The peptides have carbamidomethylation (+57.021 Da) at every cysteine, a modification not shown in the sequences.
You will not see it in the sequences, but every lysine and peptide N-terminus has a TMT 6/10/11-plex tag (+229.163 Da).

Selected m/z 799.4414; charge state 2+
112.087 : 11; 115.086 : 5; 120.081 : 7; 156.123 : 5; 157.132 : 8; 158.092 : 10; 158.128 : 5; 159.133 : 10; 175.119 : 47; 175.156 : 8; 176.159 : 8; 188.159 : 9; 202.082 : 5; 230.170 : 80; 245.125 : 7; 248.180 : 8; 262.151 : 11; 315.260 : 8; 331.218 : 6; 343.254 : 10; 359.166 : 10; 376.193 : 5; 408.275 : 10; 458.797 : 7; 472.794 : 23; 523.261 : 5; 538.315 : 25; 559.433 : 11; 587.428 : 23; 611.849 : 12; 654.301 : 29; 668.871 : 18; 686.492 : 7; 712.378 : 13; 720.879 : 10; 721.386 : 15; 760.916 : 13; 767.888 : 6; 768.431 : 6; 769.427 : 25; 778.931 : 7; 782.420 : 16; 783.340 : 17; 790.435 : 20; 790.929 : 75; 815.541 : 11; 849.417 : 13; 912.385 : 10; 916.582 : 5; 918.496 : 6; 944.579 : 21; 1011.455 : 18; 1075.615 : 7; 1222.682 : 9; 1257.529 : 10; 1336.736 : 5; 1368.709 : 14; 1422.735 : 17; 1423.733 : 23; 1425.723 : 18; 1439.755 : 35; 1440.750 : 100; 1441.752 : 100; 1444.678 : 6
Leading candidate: KVEEMFNSR
Posterior probability: 99%
Modifications: only the fixed ones | Theoretical neutral mass: 1596.8700 Da | Matched intensity: 50% | Protein match: Thimet oligopeptidase (THOP1, A0A8V1AES1) | Organism: Gallus gallus | Measured neutral mass: 1596.868 Da
Peak labels: 175.12 = y1; 262.15 = y2; 376.19 = y3; 523.26 = y4; 654.30 = y5; 783.34 = y6; 912.39 = y7; 1011.46 = y8; 587.43 = b1; 686.49 = b2; 815.54 = b3; 944.58 = b4; 472.79 = b4 2+; 1075.62 = b5; 538.32 = b5 2+; 1222.68 = b6; 611.85 = b6 2+; 1336.74 = b7; 668.87 = b7 2+; 712.38 = b8 2+; 158.09 = y1-NH3; 245.13 = y2-NH3; 359.17 = y3-NH3; 559.43 = a1; 916.58 = a4; 790.44 = prec-H2O 2+; 790.93 = prec-NH3 2+; 202.08 = internal-NS; 112.09 = imm R-NH3; 120.08 = imm F; 230.17 = whole tag

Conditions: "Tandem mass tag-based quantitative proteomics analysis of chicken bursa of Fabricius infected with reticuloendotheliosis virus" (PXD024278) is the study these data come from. Organism: Gallus gallus. Recorded for this sample: strain: specific-pathogen-free chicken; material: bursa of Fabricius; fraction: 5. Proteolysis: trypsin. Tandem mass spectra were obtained on Q Exactive Plus by means of HCD fragmentation.